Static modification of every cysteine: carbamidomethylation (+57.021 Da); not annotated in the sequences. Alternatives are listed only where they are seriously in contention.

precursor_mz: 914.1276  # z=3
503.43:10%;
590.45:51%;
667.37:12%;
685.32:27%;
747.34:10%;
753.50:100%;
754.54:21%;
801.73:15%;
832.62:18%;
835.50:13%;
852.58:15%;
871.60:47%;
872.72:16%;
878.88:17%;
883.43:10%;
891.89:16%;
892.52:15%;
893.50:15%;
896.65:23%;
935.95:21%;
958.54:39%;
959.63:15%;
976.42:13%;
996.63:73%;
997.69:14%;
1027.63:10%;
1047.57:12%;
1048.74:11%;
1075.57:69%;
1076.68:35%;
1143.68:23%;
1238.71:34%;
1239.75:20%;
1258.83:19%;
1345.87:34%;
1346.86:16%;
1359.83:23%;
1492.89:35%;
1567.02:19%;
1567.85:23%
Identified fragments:
m/z 503.43: y4
m/z 590.45: y5 +S
m/z 871.60: y8 +PAI
m/z 958.54: y9 +S
m/z 835.50: b16++
m/z 891.89: b17++ +L
m/z 872.72: y8 M+1
m/z 959.63: y9 M+1
Leading candidate: [Gln->pyro-Glu]-QFLGGNEKPDVDSIEGLSPAISIDQK
Confidence in the match: 90%
Matched intensity: 20%
Backbone bonds with an ion: 5 of 25

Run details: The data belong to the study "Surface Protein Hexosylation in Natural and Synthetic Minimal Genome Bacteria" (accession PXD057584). The study's record names Mycoplasmoides genitalium G37 and Mycoplasma mycoides subsp. capri str. GM12. The sample: strain: JCVI-Syn3A; material: membrane-enriched cell fraction; genotype: synthetic minimal genome; medium: SP4 medium with 3 mg/mL maltose; time: stationary phase; extract: trypsin/Lys-C digest, C18 cleanup. The protein sample was treated with trypsin for digestion. MS instrument: LTQ Orbitrap Velos Pro. Fragments were measured at unit resolution, so match them within 0.5 m/z.